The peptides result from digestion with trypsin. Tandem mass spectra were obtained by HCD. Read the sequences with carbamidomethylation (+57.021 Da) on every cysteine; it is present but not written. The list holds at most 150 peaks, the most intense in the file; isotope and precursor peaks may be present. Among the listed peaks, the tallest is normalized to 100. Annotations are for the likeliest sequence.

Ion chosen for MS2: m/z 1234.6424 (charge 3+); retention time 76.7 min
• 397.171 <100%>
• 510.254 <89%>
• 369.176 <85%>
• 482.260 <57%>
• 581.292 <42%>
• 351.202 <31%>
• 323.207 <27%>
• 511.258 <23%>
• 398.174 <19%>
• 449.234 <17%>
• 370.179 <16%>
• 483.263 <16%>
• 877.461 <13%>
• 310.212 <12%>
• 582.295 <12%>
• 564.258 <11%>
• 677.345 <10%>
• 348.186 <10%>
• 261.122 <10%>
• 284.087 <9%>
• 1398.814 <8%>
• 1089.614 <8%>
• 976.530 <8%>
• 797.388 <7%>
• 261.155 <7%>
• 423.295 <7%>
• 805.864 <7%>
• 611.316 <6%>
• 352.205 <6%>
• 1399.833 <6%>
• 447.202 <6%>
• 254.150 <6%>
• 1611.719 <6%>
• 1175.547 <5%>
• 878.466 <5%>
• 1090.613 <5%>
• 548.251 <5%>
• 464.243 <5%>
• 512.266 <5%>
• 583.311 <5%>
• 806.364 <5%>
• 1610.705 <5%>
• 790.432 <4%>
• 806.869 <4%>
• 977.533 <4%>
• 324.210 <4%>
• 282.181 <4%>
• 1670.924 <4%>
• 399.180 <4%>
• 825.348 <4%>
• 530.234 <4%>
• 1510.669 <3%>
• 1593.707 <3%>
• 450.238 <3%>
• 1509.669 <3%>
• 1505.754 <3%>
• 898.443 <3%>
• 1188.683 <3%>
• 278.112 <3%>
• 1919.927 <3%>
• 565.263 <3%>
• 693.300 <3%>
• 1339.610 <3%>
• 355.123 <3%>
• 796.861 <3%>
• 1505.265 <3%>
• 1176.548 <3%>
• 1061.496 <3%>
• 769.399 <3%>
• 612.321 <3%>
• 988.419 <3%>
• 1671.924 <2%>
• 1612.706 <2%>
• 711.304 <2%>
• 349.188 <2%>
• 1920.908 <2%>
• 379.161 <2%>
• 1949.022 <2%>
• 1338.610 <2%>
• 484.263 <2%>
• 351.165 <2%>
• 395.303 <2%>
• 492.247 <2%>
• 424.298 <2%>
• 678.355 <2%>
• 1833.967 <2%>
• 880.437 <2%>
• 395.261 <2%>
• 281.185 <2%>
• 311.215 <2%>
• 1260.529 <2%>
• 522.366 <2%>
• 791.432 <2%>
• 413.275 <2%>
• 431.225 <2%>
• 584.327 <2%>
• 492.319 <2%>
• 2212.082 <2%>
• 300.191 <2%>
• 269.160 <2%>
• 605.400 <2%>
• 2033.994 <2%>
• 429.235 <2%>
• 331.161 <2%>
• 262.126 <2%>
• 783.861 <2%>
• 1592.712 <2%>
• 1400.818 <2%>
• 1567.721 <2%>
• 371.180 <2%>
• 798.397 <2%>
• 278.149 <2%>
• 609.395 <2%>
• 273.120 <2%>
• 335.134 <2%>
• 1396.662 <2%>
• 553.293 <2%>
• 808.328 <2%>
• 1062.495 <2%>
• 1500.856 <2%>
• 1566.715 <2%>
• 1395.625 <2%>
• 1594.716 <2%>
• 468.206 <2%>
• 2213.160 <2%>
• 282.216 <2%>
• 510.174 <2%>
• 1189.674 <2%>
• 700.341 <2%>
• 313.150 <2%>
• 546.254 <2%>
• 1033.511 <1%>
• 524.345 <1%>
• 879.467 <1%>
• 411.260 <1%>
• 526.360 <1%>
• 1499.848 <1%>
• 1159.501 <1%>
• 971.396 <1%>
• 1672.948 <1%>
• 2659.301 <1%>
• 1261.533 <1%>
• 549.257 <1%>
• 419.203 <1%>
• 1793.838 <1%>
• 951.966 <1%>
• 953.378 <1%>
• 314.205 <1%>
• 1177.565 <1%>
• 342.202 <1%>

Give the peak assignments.
  261.155 y2
  348.186 y3
  449.234 y4
  564.258 y5
  677.345 y6
  790.432 y7
  877.461 y8
  976.530 y9
  1089.614 y10
  1188.683 y11
  1398.814 y13
  1670.924 y16
  284.087 b3
  397.171 b4
  510.254 b5
  581.292 b6
  331.161 y3-NH3
  431.225 y4-H2O
  546.254 y5-H2O
  379.161 b4-H2O
  492.247 b5-H2O
  369.176 a4
  482.260 a5
  553.293 a6
  254.150 int. PGV
  261.122 int. PY
  273.120 int. GNT
  278.112 int. YN
  282.181 int. AIP
  300.191 int. IVS
  310.212 int. PLV
  313.150 int. NTP
  314.205 int. SLL
  335.134 int. NYG
  342.202 int. DLI
  351.202 int. PPGV
  395.261 int. IAIP
  411.260 int. TPLV
  413.275 int. IVSL
  423.295 int. PLVI
  429.235 int. SLLD
  447.202 int. PYW
  522.366 int. PLVIV
  548.251 int. PYWT
  609.395 int. PLVIVS
  611.316 int. PPGVPY
  700.341 int. PGVPYW
  262.126 int. PY 13C
  311.215 int. PLV 13C
  349.188 y3 13C
  352.205 int. PPGV 13C
  370.179 a4 13C
  371.180 a4 13C2
  398.174 b4 13C
  399.180 b4 13C2
  424.298 int. PLVI 13C
  450.238 y4 13C
  483.263 a5 13C
  484.263 a5 13C2
  511.258 b5 13C
  512.266 b5 13C2
  549.257 int. PYWT 13C
  565.263 y5 13C
  582.295 b6 13C
  612.321 int. PPGVPY 13C
  791.432 y7 13C
  878.466 y8 13C
  879.467 y8 13C2
  977.533 y9 13C
  1090.613 y10 13C
  1671.924 y16 13C

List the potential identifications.
[-17.0265]-QGDLIAIPPGVPYWTYNYGNTPLVIVSLLDTSNK
Match confidence: 99%